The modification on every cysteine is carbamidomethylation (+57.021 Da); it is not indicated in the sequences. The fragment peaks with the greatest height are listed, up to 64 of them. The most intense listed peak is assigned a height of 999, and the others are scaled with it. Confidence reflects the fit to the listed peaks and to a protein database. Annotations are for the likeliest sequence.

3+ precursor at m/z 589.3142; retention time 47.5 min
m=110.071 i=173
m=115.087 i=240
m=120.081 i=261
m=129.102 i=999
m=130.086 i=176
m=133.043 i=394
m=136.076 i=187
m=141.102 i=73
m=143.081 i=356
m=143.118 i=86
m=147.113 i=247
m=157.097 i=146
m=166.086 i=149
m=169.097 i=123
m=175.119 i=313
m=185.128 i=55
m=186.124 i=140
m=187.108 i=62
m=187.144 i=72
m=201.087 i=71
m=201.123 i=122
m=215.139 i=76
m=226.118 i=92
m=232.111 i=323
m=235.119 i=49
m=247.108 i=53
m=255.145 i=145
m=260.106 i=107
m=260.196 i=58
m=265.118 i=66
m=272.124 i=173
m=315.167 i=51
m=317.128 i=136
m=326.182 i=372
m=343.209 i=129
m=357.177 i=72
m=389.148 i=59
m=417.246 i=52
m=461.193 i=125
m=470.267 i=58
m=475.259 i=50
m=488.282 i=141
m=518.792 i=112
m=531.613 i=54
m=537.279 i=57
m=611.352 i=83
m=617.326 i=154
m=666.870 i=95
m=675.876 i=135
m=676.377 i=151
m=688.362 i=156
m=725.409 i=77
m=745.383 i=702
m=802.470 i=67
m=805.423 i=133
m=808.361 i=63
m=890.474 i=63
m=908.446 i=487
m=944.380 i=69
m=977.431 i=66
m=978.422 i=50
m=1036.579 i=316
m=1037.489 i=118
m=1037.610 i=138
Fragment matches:
y1 +K: 147.113
y2 +I: 260.196
y8: 802.470
y9²⁺ +H: 470.267
y10 +P: 1036.579
y10²⁺: 518.792
y12²⁺ +GK: 611.352
y13²⁺ +E: 675.876
y14²⁺ +V: 725.409
y15²⁺ +C: 805.423
b2 +GV: 157.097
b3 +C: 317.128
y1-NH3: 130.086
y4-NH3²⁺: 201.123
y13-H2O²⁺: 666.870
a2: 129.102
internal-EGK: 315.167
internal-CVE: 389.148
imm(H): 110.071
imm(C(cam)): 133.043
y13²⁺ 13C: 676.377
First choice: GVCVEGKPHGEVVSAIK (confident, 99%)
PTMs: only the fixed ones; Mass error: +0.9 ppm; Explained intensity: 37%; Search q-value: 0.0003; Precursor neutral mass: 1764.921 Da

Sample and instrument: The sample derives from Bos taurus. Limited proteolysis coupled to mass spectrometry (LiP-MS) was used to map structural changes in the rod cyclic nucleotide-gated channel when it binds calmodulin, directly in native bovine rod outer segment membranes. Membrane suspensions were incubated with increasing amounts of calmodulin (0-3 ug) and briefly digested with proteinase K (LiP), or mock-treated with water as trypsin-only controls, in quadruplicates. Rod outer segments in LiP buffer, calmodulin titration, 5 min proteinase K or water, boiled, deoxycholate, TCEP/iodoacetamide, trypsin/Lys-C, C18 cleanup; Easy-nLC 1200 C18 120 min gradient, Orbitrap Exploris 480, 41-window DIA; pooled DDA for library. Sample conditions: material: rod outer segment membranes. Protein cleavage by trypsin. The mass spectrometer used was Orbitrap Exploris 480, with HCD as the fragmentation method.